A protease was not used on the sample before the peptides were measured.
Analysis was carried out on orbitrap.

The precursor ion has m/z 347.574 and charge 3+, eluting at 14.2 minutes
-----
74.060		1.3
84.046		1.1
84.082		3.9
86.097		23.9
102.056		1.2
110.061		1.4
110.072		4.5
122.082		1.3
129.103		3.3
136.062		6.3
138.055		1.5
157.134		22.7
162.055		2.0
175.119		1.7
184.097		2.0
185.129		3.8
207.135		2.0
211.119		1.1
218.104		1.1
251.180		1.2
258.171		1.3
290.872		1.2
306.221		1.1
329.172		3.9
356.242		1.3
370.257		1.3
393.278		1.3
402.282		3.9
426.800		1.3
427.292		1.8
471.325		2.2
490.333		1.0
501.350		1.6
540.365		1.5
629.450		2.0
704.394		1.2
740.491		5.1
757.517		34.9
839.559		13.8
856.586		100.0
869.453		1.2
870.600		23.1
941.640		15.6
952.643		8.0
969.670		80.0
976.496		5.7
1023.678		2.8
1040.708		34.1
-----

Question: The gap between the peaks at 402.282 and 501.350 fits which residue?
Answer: Difference 99.068, in line with valine (V) (residue mass 99.068).

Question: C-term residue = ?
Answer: Valine, symbol V.

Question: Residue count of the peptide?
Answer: The peptide has 9 residues.

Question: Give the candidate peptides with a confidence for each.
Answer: ALARKVKRV
Match probability: 0.99

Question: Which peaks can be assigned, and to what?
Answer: 402.28 -> y(3), 501.35 -> y(4), 251.18 -> y(4)++, 629.45 -> y(5), 393.28 -> y(6)++, 856.59 -> y(7), 969.67 -> y(8), 185.13 -> b(2), 540.37 -> b(5), 839.56 -> y(7)-NH3, 952.64 -> y(8)-NH3, 157.13 -> a(2), 1040.71 -> precursor, 356.24 -> int. ARK, 84.08 -> imm. K-NH3, 86.10 -> imm. L/I